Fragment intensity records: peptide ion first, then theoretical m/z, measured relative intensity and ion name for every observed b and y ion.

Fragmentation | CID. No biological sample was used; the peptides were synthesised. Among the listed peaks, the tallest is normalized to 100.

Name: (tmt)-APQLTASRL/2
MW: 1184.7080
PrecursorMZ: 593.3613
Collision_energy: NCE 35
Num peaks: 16
274.16 3 y5^2
301.21 45 b1
375.24 2 y3
398.26 1 b2
443.26 6 y8^2
446.27 3 y4
526.32 13 b3
527.81 33 b8^2
547.32 8 y5
639.40 14 b4
660.40 8 y6
740.45 13 b5
788.46 3 y7
811.49 12 b6
885.52 100 y8
898.52 8 b7

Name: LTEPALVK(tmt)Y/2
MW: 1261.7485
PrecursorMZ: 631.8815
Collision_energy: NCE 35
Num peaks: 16
344.18 2 b3
411.77 1 y5^2
441.23 1 b4
460.29 43 y6^2
512.27 3 b5
524.82 14 y7^2
539.34 25 y2
541.34 100 b8^2
575.34 2 y8^2
625.36 3 b6
638.41 17 y3
724.42 8 b7
751.49 6 y4
822.53 2 y5
919.58 26 y6
1048.62 1 y7

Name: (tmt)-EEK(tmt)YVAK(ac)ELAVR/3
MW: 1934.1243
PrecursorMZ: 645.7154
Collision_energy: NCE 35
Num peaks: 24
345.22 2 y3
359.21 6 b1
423.26 8 b3^2
458.31 23 y4
488.26 9 b2
504.79 18 b4^2
554.33 36 b5^2
587.35 6 y5
589.84 20 b6^2
674.90 35 b7^2
724.45 19 y10^2
739.42 100 b8^2
757.46 8 y6
788.97 19 y11^2
795.96 46 b9^2
828.49 21 y7
831.48 50 b10^2
845.51 2 b3
881.01 18 b11^2
927.56 8 y8
1008.58 1 b4
1090.63 5 y9
1107.65 2 b5
1178.68 2 b6

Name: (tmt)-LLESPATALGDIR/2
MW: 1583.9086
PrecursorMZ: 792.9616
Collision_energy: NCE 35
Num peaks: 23
288.20 63 y2
343.25 16 b1
456.34 13 b2
457.26 2 y9^2
460.25 1 y4
573.34 2 y5
585.38 31 b3
644.37 5 y6
672.41 21 b4
745.42 2 y7
769.47 1 b5
816.46 1 y8
840.50 5 b6
913.51 22 y9
941.55 6 b7
1000.54 27 y10
1012.59 7 b8
1125.67 10 b9
1129.58 16 y11
1182.69 2 b10
1242.67 20 y12
1297.72 100 b11
1410.80 4 b12

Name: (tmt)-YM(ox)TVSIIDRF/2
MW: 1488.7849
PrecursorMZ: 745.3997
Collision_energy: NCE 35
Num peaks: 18
322.19 53 y2
393.23 17 b1
437.21 4 y3
475.77 1 y8^2
540.27 7 b2
549.29 4 y9^2
550.30 6 y4
641.32 13 b3
662.86 100 b9^2
663.38 56 y5
750.41 8 y6
827.42 8 b5
849.48 10 y7
940.50 13 b6
950.53 12 y8
1053.59 8 b7
1097.57 10 y9
1168.61 50 b8

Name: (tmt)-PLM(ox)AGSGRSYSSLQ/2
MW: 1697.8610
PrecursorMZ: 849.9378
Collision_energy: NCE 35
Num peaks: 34
260.16 1 y2
327.22 3 b1
434.22 3 y4
440.31 23 b2
492.74 1 y9^2
508.28 6 b8^2
521.25 3 y10^2
551.80 6 b9^2
556.77 3 y11^2
587.34 19 b3
597.29 4 y5
630.29 6 y12^2
633.33 9 b10^2
658.38 12 b4
676.85 12 b11^2
684.32 6 y6
715.40 10 b5
720.36 43 b12^2
776.90 100 b13^2
802.43 22 b6
840.42 42 y7
859.45 3 b7
897.44 10 y8
984.47 10 y9
1015.56 6 b8
1041.50 28 y10
1102.59 3 b9
1112.53 30 y11
1259.57 10 y12
1265.65 3 b10
1352.68 1 b11
1372.65 1 y13
1439.72 3 b12
1552.80 4 b13

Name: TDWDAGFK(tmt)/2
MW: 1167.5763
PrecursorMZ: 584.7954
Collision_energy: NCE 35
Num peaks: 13
217.08 2 b2
376.28 100 y1
403.16 10 b3
476.76 37 y6^2
518.19 17 b4
523.34 32 y2
534.27 5 y7^2
580.37 45 y3
646.25 17 b6
651.40 27 y4
766.43 23 y5
793.32 45 b7
952.51 4 y6

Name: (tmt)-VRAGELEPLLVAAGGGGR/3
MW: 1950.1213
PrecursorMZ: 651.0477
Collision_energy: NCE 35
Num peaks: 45
243.17 2 b2^2
289.16 1 y3
307.20 1 b4^2
322.68 2 y8^2
329.24 2 b1
346.18 5 y4
371.72 13 b5^2
403.20 22 y5
428.27 9 b6^2
435.76 2 y10^2
474.24 38 y6
484.29 12 y11^2
485.34 4 b2
492.79 76 b7^2
541.31 35 b8^2
545.28 60 y7
548.81 2 y12^2
556.38 7 b3
597.86 100 b9^2
605.35 7 y13^2
613.40 10 b4
644.35 70 y8
654.40 26 b10^2
669.87 2 y14^2
698.38 4 y15^2
703.93 69 b11^2
733.90 5 y16^2
739.45 34 b12^2
742.44 10 b5
757.43 27 y9
774.97 25 b13^2
803.48 11 b14^2
811.95 4 y17^2
831.99 6 b15^2
855.52 6 b6
860.50 11 b16^2
870.52 5 y10
889.01 8 b17^2
967.57 31 y11
984.57 26 b7
1081.62 1 b8
1096.61 1 y12
1194.70 9 b9
1209.69 2 y13
1307.79 3 b10

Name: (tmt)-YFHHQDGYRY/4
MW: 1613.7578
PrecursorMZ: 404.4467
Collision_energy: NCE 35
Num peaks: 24
182.08 7 y1
251.13 2 y3^2
272.14 3 b4^3
279.64 4 y4^2
314.83 7 b5^3
337.15 1 y5^2
338.18 24 y2
339.18 9 b3^2
353.17 100 b6^3
359.16 28 y8^3
372.18 33 b7^3
393.23 29 b1
407.71 7 b4^2
469.71 8 y7^2
471.74 7 b5^2
478.57 24 b9^3
501.25 17 y3
529.26 12 b6^2
538.24 10 y8^2
540.30 8 b2
557.77 5 b7^2
558.27 34 y4
673.29 5 y5
677.36 23 b3

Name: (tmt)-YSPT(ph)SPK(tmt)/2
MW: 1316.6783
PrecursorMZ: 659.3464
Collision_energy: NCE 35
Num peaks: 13
376.28 40 y1
393.23 31 b1
463.23 4 y6^2
473.33 58 y2
480.27 65 b2
560.36 100 y3
577.32 9 b3
741.37 11 y4
758.33 20 b4
838.43 17 y5
845.36 6 b5
925.46 5 y6
942.42 4 b6

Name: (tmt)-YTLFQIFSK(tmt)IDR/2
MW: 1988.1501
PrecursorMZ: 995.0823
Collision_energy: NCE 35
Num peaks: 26
393.23 15 b1
403.23 2 y3
494.28 19 b2
607.37 23 b3
618.37 1 y8^2
691.90 2 y9^2
748.45 3 y10^2
754.43 22 b4
760.49 6 y4
793.97 8 b9^2
798.97 7 y11^2
847.52 15 y5
850.51 9 b10^2
882.49 39 b5
908.03 100 b11^2
995.58 2 b6
1107.67 20 y7
1142.64 10 b7
1229.68 4 b8
1235.73 22 y8
1382.80 33 y9
1495.88 15 y10
1586.93 4 b9
1596.93 23 y11
1700.02 4 b10
1815.05 54 b11

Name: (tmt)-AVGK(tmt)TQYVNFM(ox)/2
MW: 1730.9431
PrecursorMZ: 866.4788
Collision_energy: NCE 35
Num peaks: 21
301.21 3 b1
313.12 4 y2
400.28 6 b2
427.16 3 y3
522.33 10 b6^2
526.23 2 y4
603.87 32 b7^2
653.40 35 b8^2
666.84 9 y9^2
689.30 4 y5
710.42 100 b9^2
716.38 5 y10^2
783.96 96 b10^2
814.56 13 b4
817.35 11 y6
915.60 7 b5
1043.66 8 b6
1206.72 5 b7
1305.79 9 b8
1332.68 3 y9
1419.84 4 b9

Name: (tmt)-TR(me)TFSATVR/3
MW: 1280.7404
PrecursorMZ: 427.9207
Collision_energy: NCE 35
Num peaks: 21
175.12 30 y1
223.64 3 y4^2
251.17 7 b2^2
274.19 5 y2
301.69 7 b3^2
331.22 8 b1
340.69 3 y6^2
375.24 16 y3
391.21 5 y7^2
418.75 26 b5^2
446.27 31 y4
454.26 15 b6^2
476.27 3 y8^2
501.33 2 b2
504.79 100 b7^2
533.30 36 y5
554.32 70 b8^2
680.37 13 y6
781.42 6 y7
907.52 1 b6
1008.57 8 b7